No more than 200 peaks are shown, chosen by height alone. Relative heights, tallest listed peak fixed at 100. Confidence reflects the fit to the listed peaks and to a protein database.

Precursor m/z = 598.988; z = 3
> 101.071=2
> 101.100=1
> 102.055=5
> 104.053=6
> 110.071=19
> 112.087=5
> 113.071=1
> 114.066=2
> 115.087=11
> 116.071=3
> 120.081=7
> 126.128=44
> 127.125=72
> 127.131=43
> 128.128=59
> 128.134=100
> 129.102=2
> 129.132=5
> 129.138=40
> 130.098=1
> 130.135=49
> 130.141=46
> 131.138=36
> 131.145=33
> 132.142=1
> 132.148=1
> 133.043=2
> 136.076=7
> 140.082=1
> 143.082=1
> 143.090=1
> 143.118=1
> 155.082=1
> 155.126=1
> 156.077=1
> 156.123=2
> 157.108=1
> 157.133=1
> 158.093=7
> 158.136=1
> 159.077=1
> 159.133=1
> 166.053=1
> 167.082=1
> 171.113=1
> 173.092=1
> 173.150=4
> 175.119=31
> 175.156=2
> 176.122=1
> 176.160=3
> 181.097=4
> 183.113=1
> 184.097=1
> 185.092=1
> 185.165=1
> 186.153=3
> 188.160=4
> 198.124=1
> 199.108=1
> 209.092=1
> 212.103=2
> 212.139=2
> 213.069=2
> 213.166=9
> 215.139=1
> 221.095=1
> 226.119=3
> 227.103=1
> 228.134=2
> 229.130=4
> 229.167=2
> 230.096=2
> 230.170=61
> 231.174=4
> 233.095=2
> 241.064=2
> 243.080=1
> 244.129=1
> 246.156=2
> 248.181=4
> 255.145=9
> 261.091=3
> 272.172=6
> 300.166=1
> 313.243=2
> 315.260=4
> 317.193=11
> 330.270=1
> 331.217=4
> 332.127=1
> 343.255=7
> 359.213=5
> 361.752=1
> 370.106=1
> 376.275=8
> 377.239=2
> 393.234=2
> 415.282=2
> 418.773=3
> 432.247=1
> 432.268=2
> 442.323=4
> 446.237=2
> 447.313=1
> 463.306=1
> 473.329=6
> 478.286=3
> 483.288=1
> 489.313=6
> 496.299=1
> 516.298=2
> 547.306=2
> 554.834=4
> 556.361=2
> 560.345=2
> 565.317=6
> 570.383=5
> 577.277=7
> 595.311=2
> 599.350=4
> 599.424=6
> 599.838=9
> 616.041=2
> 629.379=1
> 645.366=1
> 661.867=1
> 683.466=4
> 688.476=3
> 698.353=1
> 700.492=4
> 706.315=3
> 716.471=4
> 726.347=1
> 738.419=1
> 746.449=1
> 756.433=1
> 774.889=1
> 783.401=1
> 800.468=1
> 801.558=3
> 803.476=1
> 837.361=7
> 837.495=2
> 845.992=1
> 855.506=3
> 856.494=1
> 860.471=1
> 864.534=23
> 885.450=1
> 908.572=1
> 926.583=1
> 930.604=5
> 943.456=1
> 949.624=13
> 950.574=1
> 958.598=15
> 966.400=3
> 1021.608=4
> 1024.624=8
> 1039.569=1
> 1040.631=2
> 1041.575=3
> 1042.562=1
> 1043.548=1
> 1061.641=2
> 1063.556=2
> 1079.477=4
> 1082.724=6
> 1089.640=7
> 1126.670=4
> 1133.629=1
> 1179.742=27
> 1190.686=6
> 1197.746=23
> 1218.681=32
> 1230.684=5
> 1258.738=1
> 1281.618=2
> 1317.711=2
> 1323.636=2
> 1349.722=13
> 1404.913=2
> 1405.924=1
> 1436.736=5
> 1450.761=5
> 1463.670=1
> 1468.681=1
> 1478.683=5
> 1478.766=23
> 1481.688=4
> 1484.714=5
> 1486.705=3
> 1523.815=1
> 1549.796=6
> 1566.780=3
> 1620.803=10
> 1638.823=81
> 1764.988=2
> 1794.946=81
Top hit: [TMT6plex]-EK[TMT6plex]LEMEMEAAR
Estimated probability: 0.99
PTMs: a TMT 6/10/11-plex tag on the N-terminus and a TMT 6/10/11-plex tag on K2
Monoisotopic mass: 1793.9421 Da
Cleavages seen: 10 of 10
Organism: Homo sapiens
Residues whose order the peaks leave open: none
Fragment ions: 175.119 -> y1; 246.156 -> y2; 317.193 -> y3; 446.237 -> y4; 577.277 -> y5; 706.315 -> y6; 837.361 -> y7; 966.400 -> y8; 1079.477 -> y9; 1436.736 -> y10; 359.213 -> b1; 716.471 -> b2; 415.282 -> b3 2+; 958.598 -> b4; 1089.640 -> b5; 1218.681 -> b6; 1349.722 -> b7; 1478.766 -> b8; 1549.796 -> b9; 157.108 -> y1-H2O; 158.093 -> y1-NH3; 229.130 -> y2-NH3; 300.166 -> y3-NH3; 331.217 -> a1; 688.476 -> a2; 801.558 -> a3; 930.604 -> a4; 1061.641 -> a5; 1190.686 -> a6; 1450.761 -> a8; 1794.946 -> precursor; 332.127 -> int. MEA; 102.055 -> E immonium; 104.053 -> M immonium; 112.087 -> R-NH3 immonium; 230.170 -> intact tag; 126.128 -> reporter; 127.125 -> reporter; 127.131 -> reporter; 128.128 -> reporter; 128.134 -> reporter; 129.132 -> reporter; 129.138 -> reporter; 130.135 -> reporter; 130.141 -> reporter; 131.138 -> reporter; 131.145 -> reporter; 132.142 -> reporter isotope; 132.148 -> reporter isotope; 176.122 -> y1 isotope; 231.174 -> intact tag isotope

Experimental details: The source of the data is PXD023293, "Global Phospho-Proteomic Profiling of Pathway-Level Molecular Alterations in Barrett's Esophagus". Source species: Homo sapiens. Recorded for this sample: material: esophageal biopsy; multiplexed: Barrett's esophagus, paired adjacent normal and non-Barrett's control biopsies. Cleaved with trypsin. Recorded on Q Exactive HF-X. Where isotope peaks gave a fragment's charge, it was converted to its singly charged m/z.